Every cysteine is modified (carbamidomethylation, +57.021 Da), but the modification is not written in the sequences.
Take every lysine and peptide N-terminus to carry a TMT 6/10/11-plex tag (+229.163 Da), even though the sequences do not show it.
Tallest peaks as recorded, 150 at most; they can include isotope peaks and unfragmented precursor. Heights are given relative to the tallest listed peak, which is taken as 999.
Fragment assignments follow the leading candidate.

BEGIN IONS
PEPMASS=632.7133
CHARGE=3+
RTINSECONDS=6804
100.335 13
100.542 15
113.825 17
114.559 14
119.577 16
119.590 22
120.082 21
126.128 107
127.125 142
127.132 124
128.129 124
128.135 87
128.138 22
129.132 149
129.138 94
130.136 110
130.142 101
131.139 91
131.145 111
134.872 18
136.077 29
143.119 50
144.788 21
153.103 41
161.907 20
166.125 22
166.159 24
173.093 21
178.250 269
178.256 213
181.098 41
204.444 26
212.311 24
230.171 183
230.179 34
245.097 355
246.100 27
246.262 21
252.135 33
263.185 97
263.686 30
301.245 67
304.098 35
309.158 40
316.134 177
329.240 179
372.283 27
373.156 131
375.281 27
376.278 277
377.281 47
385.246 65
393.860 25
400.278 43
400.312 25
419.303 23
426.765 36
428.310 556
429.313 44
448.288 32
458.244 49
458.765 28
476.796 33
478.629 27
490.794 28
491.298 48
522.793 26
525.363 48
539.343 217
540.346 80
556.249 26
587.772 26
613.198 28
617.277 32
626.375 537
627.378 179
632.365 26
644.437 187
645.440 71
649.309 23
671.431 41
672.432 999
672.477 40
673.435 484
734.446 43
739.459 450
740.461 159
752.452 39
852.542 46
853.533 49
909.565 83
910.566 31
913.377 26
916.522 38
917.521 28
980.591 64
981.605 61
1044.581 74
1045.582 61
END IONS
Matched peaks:
mz,ion
376.278,y1
539.343,y2
626.375,y3
739.459,y4
852.542,y5
909.565,y6
329.240,b1
428.310,b2
525.363,b3
672.432,b4
916.522,b6
1044.581,b8
301.245,a1
400.312,a2
644.437,a4
245.097,int. PM[Oxidation]
316.134,int. PM[Oxidation]A
373.156,int. PM[Oxidation]AG
617.277,int. PFPM[Oxidation]AG
120.082,imm. F
136.077,imm. Y
230.171,intact tag
126.128,tag reporter
127.125,tag reporter
127.132,tag reporter
128.129,tag reporter
128.135,tag reporter
128.138,tag reporter
129.132,tag reporter
129.138,tag reporter
130.136,tag reporter
130.142,tag reporter
131.139,tag reporter
131.145,tag reporter
246.100,int. PM[Oxidation] 13C
377.281,y1 13C
429.313,b2 13C
540.346,y2 13C
627.378,y3 13C
645.440,a4 13C
673.435,b4 13C
740.461,y4 13C
910.566,y6 13C
917.521,b6 13C
1045.582,b8 13C
Candidate peptides:
1. VVPFPM[Oxidation]AGILSYK, 0.98
Elemental formula: C85[13C]8H148N16[15N]2O21S; Monoisotopic mass: 1895.0996 Da; Explained intensity: 77%; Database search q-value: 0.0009; Termini: one end was not made by the enzyme; Order not fixed by the main ion series: P5-M6

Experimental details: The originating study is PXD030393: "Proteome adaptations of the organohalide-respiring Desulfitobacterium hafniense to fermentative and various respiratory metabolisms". The sample under study is from Desulfitobacterium hafniense DCB-2. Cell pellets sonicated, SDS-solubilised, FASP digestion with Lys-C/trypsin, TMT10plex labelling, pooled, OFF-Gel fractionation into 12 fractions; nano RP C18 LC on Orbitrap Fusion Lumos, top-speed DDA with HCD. Sample conditions: strain: DCB-2; material: cells; extract: OFF-Gel peptide fraction; fraction: 12. Proteolysis was carried out with trypsin. Spectra were recorded on Orbitrap Fusion Lumos using HCD fragmentation.